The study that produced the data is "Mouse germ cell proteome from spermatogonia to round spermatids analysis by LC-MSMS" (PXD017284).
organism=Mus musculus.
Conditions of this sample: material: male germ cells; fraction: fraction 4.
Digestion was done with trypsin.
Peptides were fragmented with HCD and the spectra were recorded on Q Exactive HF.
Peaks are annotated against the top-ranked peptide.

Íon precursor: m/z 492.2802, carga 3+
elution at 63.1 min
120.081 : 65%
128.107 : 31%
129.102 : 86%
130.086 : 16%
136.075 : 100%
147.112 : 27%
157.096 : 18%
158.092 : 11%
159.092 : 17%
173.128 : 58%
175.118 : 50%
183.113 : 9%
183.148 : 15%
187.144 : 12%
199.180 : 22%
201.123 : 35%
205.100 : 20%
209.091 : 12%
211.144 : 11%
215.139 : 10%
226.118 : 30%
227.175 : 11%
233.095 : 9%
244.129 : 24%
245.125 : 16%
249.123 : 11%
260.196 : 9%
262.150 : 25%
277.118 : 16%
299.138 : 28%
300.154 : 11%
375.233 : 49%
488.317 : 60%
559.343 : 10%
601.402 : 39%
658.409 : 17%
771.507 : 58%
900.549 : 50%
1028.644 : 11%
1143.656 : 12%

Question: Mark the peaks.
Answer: y4 at 488.32, y7 at 771.51, a2 at 173.13, y8 at 900.55, y1 at 175.12, y3 at 375.23, y5 at 601.40, b2 at 201.12, y2 at 262.15, int. DK at 244.13, int. LL-CO at 199.18, int. TM-CO at 205.10, y2-NH3 at 245.13, int. EGL at 300.15, int. LL at 227.18, y9 at 1028.64, y1-NH3 at 158.09, int. TM at 233.10, b2-H2O at 183.11

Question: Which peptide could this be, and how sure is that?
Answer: VTMDKEGLLLLSR, very high

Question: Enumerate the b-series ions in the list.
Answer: b2.

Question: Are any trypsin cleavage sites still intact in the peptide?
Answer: 1, after K5.

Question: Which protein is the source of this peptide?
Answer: Inter-alpha-trypsin inhibitor heavy chain H4 (ITIH4, Q3T052, Bos taurus), residues 813 to 825.